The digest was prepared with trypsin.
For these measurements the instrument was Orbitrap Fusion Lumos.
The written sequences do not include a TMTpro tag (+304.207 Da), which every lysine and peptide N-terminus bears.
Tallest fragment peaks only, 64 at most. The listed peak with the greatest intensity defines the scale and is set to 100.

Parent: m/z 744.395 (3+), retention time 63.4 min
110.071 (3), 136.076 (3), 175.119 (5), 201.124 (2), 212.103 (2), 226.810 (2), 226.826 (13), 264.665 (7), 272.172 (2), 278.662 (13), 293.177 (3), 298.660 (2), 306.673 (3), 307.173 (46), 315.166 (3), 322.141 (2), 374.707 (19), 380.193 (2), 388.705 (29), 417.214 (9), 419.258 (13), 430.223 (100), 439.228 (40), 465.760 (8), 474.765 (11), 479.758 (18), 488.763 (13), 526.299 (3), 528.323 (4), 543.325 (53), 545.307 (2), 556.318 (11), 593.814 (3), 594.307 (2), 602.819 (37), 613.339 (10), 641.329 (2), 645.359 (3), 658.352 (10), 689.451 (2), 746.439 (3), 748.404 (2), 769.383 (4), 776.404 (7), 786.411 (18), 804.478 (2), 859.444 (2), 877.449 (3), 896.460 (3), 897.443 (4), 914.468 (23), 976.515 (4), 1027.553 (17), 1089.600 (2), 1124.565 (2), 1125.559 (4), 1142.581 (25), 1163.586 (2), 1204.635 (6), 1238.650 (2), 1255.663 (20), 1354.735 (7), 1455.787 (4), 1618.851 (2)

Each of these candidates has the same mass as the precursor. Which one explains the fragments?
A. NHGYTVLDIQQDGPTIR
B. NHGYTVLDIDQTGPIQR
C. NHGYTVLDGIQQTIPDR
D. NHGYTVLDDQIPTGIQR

Candidate A.

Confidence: 99%
Peak annotations: 430.223: b5-H2O++, 543.325: y5, 307.173: b3++, 439.228: b5++, 602.819: b8++, 388.705: b4++, 1142.581: y10, 914.468: y8, 1255.663: y11, 479.758: b6-H2O++, 786.411: y7, 1027.553: y9, 278.662: b2++, 419.258: b1, 488.763: b6++, 556.318: b2, 658.352: y6, 613.339: b3, 1354.735: y12, 776.404: b4, 1204.635: b8, 175.119: y1, 897.443: y8-NH3, 1455.787: y13, 976.515: b6, 1125.559: y10-NH3, 769.383: y7-NH3, 528.323: a2, 526.299: y5-NH3, 877.449: b5, 110.071: immonium H, 896.460: y8-H2O, 593.814: b8-H2O++, 136.076: immonium Y, 1238.650: y11-NH3, 594.307: b8-NH3++, 201.124: int(TV), 859.444: b5-H2O, 748.404: a4, 322.141: int(GYT), 641.329: y6-NH3, 298.660: b3-NH3++, 545.307: b7++, 1124.565: y10-H2O, 1089.600: b7, 380.193: b4-NH3++, 1618.851: y14